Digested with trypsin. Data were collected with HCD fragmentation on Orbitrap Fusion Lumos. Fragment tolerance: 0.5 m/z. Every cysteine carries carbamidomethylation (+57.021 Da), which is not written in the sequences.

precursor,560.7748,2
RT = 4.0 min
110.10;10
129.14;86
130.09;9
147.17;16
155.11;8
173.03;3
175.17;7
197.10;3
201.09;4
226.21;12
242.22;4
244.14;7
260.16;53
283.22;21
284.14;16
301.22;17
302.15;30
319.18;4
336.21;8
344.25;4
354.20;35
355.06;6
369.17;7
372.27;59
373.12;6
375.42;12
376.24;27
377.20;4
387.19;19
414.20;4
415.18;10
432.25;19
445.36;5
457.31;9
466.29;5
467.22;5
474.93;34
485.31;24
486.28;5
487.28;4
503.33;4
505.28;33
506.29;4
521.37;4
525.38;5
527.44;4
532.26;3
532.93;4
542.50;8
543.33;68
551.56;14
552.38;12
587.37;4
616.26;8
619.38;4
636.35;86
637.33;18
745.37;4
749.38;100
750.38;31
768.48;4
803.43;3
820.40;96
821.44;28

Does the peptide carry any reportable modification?
No, none to report.

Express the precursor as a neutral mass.
By the relation M = (m/z − 1.00728) × 2, M is 1119.535 Da.

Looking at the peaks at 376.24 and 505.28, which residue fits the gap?
A difference of 129.04 is observed; it matches glutamate (E), residue mass 129.04.

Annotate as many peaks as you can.
ion	m/z
y(1)	175.17
y(3)	319.18
y(4)	376.24
y(5)	505.28
y(6)	636.35
y(7)	749.38
y(7)^2+	375.42
y(8)	820.40
y(9)^2+	474.93
y(10)^2+	532.26
b(2)	173.03
b(3)	301.22
b(4)	372.27
b(5)	485.31
b(6)	616.26
b(7)	745.37
y(3)-NH3	302.15
y(6)-NH3	619.38
y(8)-NH3	803.43
b(2)-H2O	155.11
b(3)-H2O	283.22
b(4)-H2O	354.20
a(4)	344.25
a(5)	457.31
b(4)-H2O isotope	355.06
b(4) isotope	373.12
y(4) isotope	377.20
b(5) isotope	486.28
y(5) isotope	506.29
y(6) isotope	637.33
y(7) isotope	750.38
y(8) isotope	821.44

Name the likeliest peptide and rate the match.
GDKAIMEGSGR
Confidence: 99%

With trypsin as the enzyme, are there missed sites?
No cut occurred after K3, so the count is 1.

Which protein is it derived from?
Myosin-binding protein C, slow-type (MYBPC1, Q00872), residues 562 to 572.

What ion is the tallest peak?
The ion y(7) gives the peak at m/z 749.38; it corresponds to the last 7 residues (IMEGSGR), charge 1+.

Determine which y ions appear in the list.
y1, y3, y4, y5, y6, y7, y8, y9 and y10.